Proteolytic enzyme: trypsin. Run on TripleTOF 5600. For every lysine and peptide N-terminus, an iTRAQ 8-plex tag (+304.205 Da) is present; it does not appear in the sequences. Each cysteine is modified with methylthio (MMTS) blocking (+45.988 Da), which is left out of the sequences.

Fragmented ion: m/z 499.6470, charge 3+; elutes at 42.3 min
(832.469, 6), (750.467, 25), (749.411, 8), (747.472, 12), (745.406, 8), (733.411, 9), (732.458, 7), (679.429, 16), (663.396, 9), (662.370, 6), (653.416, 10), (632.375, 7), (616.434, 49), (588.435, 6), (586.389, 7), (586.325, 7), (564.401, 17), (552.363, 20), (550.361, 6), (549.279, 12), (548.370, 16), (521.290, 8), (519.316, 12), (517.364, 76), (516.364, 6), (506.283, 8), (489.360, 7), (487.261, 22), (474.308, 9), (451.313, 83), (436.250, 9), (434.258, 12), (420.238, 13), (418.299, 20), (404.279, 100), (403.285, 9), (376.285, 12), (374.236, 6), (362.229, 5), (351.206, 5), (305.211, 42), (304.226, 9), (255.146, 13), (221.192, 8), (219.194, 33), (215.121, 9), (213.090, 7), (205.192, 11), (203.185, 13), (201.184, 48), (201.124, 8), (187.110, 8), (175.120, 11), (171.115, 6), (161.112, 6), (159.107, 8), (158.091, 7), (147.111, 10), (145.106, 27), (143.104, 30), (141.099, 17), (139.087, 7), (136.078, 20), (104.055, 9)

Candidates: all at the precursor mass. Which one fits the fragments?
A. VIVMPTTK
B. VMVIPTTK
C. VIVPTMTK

A, sequence VIVMPTTK.

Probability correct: 99%
Ion assignments:
imm. M	104.055
whole tag	305.211
a1	376.285
b1	404.279
y1	451.313
b2	517.364
y2	552.363
a3	588.435
b3	616.434
y3	653.416
y4-H2O	732.458
b4	747.472
y4	750.467